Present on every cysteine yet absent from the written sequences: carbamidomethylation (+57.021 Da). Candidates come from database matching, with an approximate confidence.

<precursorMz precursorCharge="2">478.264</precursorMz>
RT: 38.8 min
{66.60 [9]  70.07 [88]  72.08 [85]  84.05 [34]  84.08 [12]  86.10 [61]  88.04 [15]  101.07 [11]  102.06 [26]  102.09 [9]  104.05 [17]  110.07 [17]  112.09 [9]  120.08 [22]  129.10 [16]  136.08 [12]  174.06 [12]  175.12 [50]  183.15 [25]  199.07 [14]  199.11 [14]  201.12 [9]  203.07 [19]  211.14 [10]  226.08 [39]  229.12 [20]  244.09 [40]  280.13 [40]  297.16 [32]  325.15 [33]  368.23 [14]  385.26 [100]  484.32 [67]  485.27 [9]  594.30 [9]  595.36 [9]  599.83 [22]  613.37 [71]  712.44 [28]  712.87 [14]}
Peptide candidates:
* ENVEVPLR, probability 99%
Theoretical neutral mass: 954.5134 Da | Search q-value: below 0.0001 | Organism: Paracoccus denitrificans | Stretches of unproven order: E1-N2, P6-L7
Annotated peaks:
y1: 175.12
y3: 385.26
y4: 484.32
y5: 613.37
y6: 712.44
b2: 244.09
y3-NH3: 368.23
y5-H2O: 595.36
b2-H2O: 226.08
b3-H2O: 325.15
a1: 102.06
PL-CO internal: 183.15
VE-CO internal: 201.12
PL internal: 211.14
VE internal: 229.12
immonium P: 70.07
immonium V: 72.08
immonium E-H2O: 84.05
immonium L/I: 86.10
immonium R-NH3: 112.09

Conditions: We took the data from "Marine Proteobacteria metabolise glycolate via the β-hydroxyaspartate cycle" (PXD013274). The sample was obtained from Paracoccus denitrificans PD1222. Experimental condition: strain: PD1222; material: cells; time: mid-exponential phase; extract: SDS lysate, tryptic peptides (SP3). Digestion of the proteins employed trypsin. MS used: Q Exactive.